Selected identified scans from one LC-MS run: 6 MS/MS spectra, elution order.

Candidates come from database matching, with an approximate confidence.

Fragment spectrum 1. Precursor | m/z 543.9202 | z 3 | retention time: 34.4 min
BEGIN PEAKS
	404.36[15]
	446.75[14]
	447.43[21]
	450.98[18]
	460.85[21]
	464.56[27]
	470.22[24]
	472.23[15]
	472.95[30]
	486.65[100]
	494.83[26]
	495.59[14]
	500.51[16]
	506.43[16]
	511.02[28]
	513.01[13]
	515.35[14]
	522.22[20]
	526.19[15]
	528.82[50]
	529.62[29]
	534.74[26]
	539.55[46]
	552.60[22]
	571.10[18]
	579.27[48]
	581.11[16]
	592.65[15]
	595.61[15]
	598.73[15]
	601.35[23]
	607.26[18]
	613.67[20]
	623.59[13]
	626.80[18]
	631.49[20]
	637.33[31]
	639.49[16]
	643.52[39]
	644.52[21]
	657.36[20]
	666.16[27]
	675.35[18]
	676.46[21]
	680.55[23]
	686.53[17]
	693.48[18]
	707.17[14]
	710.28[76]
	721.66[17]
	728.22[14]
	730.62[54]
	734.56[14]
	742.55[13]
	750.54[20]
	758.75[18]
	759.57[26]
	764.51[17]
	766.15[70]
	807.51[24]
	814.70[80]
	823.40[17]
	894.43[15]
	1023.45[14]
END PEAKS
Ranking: {"LNNHKEAIMDC[+57.0215]ER": "99%"}
Chemical formula: C65H108N22O23S2 | Residues the ladder does not order: L1-K5, D10-R13
Marked peaks: {"y4+": 579.27, "y5+": 710.28, "y6+": 823.40, "y7+": 894.43, "y8+": 1023.45, "b5+": 607.26, "b7+": 807.51, "b7++": 404.36, "b8++": 460.85}

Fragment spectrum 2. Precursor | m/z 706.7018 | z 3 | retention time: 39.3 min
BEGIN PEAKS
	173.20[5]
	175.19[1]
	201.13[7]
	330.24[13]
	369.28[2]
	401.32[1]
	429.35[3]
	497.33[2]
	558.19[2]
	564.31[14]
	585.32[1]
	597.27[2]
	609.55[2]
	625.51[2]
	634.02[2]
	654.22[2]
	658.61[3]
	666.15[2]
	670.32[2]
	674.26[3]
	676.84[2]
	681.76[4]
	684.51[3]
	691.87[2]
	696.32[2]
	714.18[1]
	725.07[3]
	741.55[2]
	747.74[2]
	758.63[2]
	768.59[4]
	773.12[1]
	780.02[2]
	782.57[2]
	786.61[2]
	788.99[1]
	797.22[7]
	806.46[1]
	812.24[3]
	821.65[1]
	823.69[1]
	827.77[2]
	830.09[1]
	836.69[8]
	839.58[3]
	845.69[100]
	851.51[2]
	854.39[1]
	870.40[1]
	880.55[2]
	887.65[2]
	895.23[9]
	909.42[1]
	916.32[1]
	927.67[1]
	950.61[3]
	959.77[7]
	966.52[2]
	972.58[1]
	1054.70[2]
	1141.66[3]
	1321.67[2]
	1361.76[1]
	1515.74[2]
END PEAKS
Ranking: {"SLEVPGSSGYSSQTIKKGHR": "99%"}
Chemical formula: C90H148N28O31 | Residues the ladder does not order: S1-L2, G9-Y10, S12-Q13, T14-I15, K16-R20
Marked peaks: {"y5+": 625.51, "y7+": 839.58, "y9+": 1054.70, "y10+": 1141.66, "y12+": 1361.76, "y13++": 725.07, "y14++": 768.59, "y15++": 797.22, "y16++": 845.69, "y16+++": 564.31, "y18++": 959.77, "b2+": 201.13, "b3+": 330.24, "b4+": 429.35, "y16-H2O++": 836.69, "a2+": 173.20, "y17++ or b18-H2O++": 895.23}

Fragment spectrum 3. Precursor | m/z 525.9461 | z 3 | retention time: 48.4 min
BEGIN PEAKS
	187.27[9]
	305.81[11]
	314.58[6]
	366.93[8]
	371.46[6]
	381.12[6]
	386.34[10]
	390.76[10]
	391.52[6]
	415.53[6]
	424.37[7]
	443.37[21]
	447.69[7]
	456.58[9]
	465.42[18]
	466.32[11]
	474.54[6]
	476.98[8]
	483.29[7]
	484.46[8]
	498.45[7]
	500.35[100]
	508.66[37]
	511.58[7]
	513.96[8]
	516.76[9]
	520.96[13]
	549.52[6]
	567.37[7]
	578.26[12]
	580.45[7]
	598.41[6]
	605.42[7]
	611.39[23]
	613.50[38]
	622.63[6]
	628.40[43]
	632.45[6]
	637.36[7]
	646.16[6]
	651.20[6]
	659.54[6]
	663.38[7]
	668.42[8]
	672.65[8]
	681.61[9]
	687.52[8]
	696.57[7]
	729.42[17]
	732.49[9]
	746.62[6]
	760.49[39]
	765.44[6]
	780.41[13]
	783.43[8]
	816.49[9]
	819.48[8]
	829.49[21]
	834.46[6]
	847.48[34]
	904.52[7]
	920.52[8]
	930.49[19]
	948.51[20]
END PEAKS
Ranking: {"TIRLEFSTQGGPNR": "99%"}
Chemical formula: C67H110N22O22 | Residues the ladder does not order: T1-I2, P12-R14
Marked peaks: {"y3+": 386.34, "y4+": 443.37, "y5+": 500.35, "y6+": 628.40, "y7+": 729.42, "y8+": 816.49, "y12++": 681.61, "b3+": 371.46, "b4+": 484.46, "b5+": 613.50, "b6+": 760.49, "b7+": 847.48, "b7++": 424.37, "b8+": 948.51, "b10++": 567.37, "y5-NH3+": 483.29, "y6-NH3+": 611.39, "b7-H2O+": 829.49, "a2+": 187.27, "a6+": 732.49}

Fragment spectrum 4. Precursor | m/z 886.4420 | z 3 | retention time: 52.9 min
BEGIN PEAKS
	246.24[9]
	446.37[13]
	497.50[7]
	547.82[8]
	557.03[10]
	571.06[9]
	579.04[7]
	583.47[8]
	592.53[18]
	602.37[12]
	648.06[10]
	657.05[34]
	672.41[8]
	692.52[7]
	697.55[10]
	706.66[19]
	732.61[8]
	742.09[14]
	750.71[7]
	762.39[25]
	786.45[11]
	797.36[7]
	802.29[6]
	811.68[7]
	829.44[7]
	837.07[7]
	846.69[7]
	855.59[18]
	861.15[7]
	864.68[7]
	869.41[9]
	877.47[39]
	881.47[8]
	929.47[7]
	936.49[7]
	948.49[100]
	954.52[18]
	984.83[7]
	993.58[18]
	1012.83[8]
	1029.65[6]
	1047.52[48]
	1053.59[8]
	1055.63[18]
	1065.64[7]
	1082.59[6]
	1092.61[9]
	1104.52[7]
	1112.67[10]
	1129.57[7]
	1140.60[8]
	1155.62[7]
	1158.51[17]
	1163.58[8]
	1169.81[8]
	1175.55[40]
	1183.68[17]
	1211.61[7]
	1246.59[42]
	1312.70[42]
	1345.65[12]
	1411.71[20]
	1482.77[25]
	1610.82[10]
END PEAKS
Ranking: {"ATFPVRNPATGAEVAQVADC[+57.0215]GVAEAR": "99%"}
Chemical formula: C112H181N35O38S | Residues the ladder does not order: A1-T2, P4-R6, P8-A9, G21-V22, A23-E24, A25-R26
Marked peaks: {"y2+": 246.24, "y4+": 446.37, "y6+": 602.37, "y7+": 762.39, "y8+": 877.47, "y9+": 948.49, "y10+": 1047.52, "y11+": 1175.55, "y12+": 1246.59, "y13+": 1345.65, "y20++": 993.58, "y23++": 1169.81, "y24+++": 829.44, "b6+": 672.41, "b7+": 786.45, "b9+": 954.52, "b10+": 1055.63, "b11+": 1112.67, "b11++": 557.03, "b12+": 1183.68, "b12++": 592.53, "b13+": 1312.70, "b13++": 657.05, "b14+": 1411.71, "b14++": 706.66, "b15+": 1482.77, "b15++": 742.09, "b16+": 1610.82, "b17++": 855.59, "y10-H2O+": 1029.65, "y11-NH3+": 1158.51, "b12-H2O++": 583.47, "b13-H2O++": 648.06, "b14-H2O++": 697.55, "b17-H2O++": 846.69, "a12+": 1155.62}

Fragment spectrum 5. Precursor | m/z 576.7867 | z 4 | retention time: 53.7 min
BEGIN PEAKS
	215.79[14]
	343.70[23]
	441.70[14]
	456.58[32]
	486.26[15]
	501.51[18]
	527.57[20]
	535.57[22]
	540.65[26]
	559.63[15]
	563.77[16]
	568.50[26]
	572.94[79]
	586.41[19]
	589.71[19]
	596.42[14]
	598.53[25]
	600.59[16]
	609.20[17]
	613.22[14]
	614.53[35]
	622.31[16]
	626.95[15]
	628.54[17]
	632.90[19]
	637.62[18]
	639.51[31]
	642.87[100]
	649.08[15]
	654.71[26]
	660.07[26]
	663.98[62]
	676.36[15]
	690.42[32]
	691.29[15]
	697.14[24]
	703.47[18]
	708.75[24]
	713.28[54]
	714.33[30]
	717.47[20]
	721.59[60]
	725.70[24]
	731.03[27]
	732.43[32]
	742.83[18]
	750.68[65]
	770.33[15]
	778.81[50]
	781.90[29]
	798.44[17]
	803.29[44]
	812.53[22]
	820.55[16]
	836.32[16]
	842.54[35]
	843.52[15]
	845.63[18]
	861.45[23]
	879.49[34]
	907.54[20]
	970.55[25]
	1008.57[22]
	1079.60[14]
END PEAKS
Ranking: {"QHSYDTFVDLQKEDAALAPR": "99%"}
Chemical formula: C101H154N28O34 | Residues the ladder does not order: Q1-T6, D9-Q11, E13-D14, L17-R20
Marked peaks: {"y4+": 456.58, "y5+": 527.57, "y6+": 598.53, "y8+": 842.54, "y9+": 970.55, "y12++": 663.98, "b6+": 732.43, "b7+": 879.49, "b7-H2O+": 861.45, "y7+ or y13++": 713.28, "y8+ M+1": 843.52}

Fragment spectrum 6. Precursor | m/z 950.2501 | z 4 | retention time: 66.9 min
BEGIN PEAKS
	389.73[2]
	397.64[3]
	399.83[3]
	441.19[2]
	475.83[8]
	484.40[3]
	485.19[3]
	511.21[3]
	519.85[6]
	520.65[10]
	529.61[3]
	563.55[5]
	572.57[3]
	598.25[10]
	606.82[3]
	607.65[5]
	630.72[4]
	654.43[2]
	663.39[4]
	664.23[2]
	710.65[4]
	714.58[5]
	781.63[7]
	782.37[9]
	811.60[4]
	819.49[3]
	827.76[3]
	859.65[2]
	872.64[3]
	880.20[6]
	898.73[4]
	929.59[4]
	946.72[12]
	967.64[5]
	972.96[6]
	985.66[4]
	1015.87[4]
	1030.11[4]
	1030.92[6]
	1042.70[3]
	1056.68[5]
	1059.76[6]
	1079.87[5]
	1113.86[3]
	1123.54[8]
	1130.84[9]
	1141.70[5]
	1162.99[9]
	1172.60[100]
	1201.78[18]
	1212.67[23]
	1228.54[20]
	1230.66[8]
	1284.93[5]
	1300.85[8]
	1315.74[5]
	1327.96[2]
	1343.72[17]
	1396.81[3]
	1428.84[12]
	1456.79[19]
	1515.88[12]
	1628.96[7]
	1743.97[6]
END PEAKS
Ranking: {"RSYTTTTSSASSLLPSVDSLDLSQVAAISNDLKTIR": "99%"}
Chemical formula: C161H273N45O60 | Residues the ladder does not order: R1-T7, D18-L20, S23-Q24, N30-R36
Marked peaks: {"y7+": 859.65, "y8+": 946.72, "y9+": 1059.76, "y10+": 1130.84, "y11+": 1201.78, "y12+": 1300.85, "y14+": 1515.88, "y15+": 1628.96, "y16+": 1743.97, "y16++": 872.64, "y19++": 1030.11, "y20++": 1079.87, "y21++": 1123.54, "y23++": 1228.54, "y24++": 1284.93, "b7+": 811.60, "b9+": 985.66, "b10+": 1056.68, "b12+": 1230.66, "b13+": 1343.72, "b14+": 1456.79, "y9-NH3+": 1042.70, "y22-H2O++": 1162.99, "b12-H2O+": 1212.67, "a13+": 1315.74, "y13+ or a14+": 1428.84}

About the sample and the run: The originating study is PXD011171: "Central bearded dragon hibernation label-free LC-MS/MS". Organism(s): Pogona vitticeps. The study profiles transcriptome and proteome changes across the hibernation season in a reptile, the central bearded dragon. Brain, heart and skeletal muscle were taken from three male animals per time point; proteomics compared late hibernation with 2 months post-arousal using label-free quantification. Protease: trypsin. Mass spectrometer: Orbitrap Fusion Lumos. Fragment masses are of low resolution, good to about 0.5 m/z.